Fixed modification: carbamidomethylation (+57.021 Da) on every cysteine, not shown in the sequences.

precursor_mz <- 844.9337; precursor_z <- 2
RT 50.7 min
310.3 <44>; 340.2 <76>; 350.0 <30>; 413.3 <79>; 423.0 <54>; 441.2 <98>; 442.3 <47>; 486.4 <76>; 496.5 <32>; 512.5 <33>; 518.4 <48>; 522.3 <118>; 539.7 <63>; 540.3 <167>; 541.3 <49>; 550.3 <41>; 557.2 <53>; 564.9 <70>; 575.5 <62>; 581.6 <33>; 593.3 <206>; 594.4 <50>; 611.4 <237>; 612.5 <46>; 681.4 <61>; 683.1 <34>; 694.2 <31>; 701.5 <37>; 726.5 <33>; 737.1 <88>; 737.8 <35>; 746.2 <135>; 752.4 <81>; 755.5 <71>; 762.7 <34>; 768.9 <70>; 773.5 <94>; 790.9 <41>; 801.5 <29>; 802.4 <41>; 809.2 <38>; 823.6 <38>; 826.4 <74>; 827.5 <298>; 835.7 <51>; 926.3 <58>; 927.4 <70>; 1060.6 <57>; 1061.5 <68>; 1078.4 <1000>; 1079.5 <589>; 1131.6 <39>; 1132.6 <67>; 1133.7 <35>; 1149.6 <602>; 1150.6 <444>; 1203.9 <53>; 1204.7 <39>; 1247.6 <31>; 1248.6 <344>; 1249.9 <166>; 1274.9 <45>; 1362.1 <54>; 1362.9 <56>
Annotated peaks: 310.3 (b3-H2O), 413.3 (a4), 441.2 (b4), 486.4 (y4), 522.3 (b5-H2O), 540.3 (b5), 541.3 (b5 iso1), 557.2 (y5), 593.3 (b6-H2O), 594.4 (b6-H2O iso1), 611.4 (b6), 612.5 (b6 iso1), 681.4 (y13 2+), 694.2 (y6), 737.1 (y14-H2O 2+), 746.2 (y14 2+), 1060.6 (y10-H2O), 1061.5 (y10-NH3), 1078.4 (y10), 1079.5 (y10 iso1), 1131.6 (y11-H2O), 1132.6 (b11), 1133.7 (b11 iso1), 1149.6 (y11), 1150.6 (y11 iso1), 1248.6 (y12)
Putative peptide: TPEIVAPESAHAAFDK[+6.0201]
Confidence: 0.99
Protein match: Sphingosine-1-phosphate lyase 1 (Sgpl1, Q8R0X7) | Location: 232-247 | Organism: Mus musculus | Precursor neutral mass: 1687.853 Da | Order taken from the database: T1-P2, P7-A10, A13-K16

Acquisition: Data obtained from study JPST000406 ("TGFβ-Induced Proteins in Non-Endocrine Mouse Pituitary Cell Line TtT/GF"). Source species: Mus musculus. Conditions of this sample: strain: TtT/GF; material: cultured cells; silac mix: vehicle (light) and TGFβ (heavy); fraction: fraction 4. Proteins were digested with trypsin. Mass spectrometer: LTQ Orbitrap. Expect fragment mass errors of up to 0.5 m/z.